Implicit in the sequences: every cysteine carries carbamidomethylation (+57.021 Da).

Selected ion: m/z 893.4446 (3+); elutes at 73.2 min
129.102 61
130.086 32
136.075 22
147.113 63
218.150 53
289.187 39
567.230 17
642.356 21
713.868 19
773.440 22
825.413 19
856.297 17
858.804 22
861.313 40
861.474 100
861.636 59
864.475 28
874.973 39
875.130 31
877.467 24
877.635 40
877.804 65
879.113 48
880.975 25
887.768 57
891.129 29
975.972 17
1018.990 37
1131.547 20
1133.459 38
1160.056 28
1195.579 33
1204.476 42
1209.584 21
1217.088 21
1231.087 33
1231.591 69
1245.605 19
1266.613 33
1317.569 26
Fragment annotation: none made
Best candidate: no peptide assigned
Precursor neutral mass: 2677.312 Da

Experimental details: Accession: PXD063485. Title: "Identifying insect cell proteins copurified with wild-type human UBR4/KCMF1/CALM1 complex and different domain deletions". Species: Trichoplusia ni. The sample: strain: High Five cells; material: purified recombinant human UBR4/KCMF1/CALM1 complex with copurified insect proteins; extract: HisTrap affinity and size-exclusion purification. Cleavage enzyme: trypsin. The mass spectrometer used was Orbitrap Exploris 480, with HCD as the fragmentation method.